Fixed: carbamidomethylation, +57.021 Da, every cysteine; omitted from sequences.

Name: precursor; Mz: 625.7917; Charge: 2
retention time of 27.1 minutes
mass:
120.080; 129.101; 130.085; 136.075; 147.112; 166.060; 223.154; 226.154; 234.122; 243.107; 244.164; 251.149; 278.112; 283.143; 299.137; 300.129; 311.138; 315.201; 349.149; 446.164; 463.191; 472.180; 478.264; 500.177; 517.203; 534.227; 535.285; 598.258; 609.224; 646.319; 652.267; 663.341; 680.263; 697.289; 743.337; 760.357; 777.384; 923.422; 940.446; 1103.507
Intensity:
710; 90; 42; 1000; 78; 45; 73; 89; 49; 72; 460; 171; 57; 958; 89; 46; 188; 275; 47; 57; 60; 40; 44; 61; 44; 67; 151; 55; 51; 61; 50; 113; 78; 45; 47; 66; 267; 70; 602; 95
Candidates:
* FYYNQGYAPK [high]
Modified residues: none | Formula: C61H79N13O16 | Precursor error: -6.3 ppm | Bonds covered: 9 of 9 | From protein: GCN5-related N-acetyltransferase (Fjoh_1061, A5FL20) | Species: Flavobacterium johnsoniae | Precursor neutral mass: 1249.569 Da | Order not shown by the fragments: none
Peaks accounted for: y1+ = 147.112, y2+ = 244.164, y3+ = 315.201, y4+ = 478.264, y5+ = 535.285, y6+ = 663.341, y7+ = 777.384, y8+ = 940.446, y9+ = 1103.507, b2+ = 311.138, y1-H2O+ = 129.101, y1-NH3+ = 130.085, y2-H2O+ = 226.154, y6-NH3+ = 646.319, y7-NH3+ = 760.357, y8-NH3+ = 923.422, a2+ = 283.143, internal NQ = 243.107, internal YN = 278.112, internal NQG = 300.129, internal QGY = 349.149, internal YNQG = 463.191, F immonium = 120.080, Y immonium = 136.075

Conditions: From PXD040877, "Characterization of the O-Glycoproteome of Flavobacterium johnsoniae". Source species: Flavobacterium johnsoniae UW101. Sample details: strain: UW101; material: soluble fraction; extract: SDS-PAGE gel bands, trypsin digest. Proteolytic enzyme: trypsin. MS/MS acquired on Orbitrap Fusion Lumos.